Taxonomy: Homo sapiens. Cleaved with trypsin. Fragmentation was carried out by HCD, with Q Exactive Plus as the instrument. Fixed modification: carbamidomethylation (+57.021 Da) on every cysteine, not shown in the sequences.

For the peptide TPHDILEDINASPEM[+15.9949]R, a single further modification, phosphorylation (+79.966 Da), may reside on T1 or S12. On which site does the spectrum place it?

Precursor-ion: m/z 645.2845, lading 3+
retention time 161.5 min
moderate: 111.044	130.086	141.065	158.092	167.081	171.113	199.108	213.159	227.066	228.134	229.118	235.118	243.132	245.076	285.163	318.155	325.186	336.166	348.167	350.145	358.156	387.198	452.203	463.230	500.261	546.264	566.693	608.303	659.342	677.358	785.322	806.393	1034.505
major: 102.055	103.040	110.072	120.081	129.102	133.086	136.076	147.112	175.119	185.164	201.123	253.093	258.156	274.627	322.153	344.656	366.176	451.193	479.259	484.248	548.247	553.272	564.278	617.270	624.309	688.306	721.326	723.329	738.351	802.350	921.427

The modification lies on S12, hence TPHDILEDINAS[+79.9663]PEM[+15.9949]R. S12 fits b5 at 564.278, b6 at 677.358 and b8 at 921.427; the alternative, T1, fails to.

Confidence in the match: 98%
Explained peaks:
immonium H	110.072
y4	548.247
y4-CH4SO	484.248
b8	921.427
b4	451.193
immonium E	102.055
y2-CH4SO	258.156
y6-H3PO4	688.306
HDI internal	366.176
b5	564.278
y1	175.119
y5-H3PO4	617.270
y7-H3PO4	802.350
y4++	274.627
HDIL internal	479.259
y2	322.153
y6-H3PO4++	344.656
b3-H2O	318.155
b6	677.358
PHD internal	350.145
y1-NH3	158.092
b7	806.393
PHDI internal	463.230
b9	1034.505
a2	171.113
b2	199.108
b5-H2O	546.264
b6-H2O	659.342
y3-CH4SO	387.198
b3	336.166
LED internal	358.156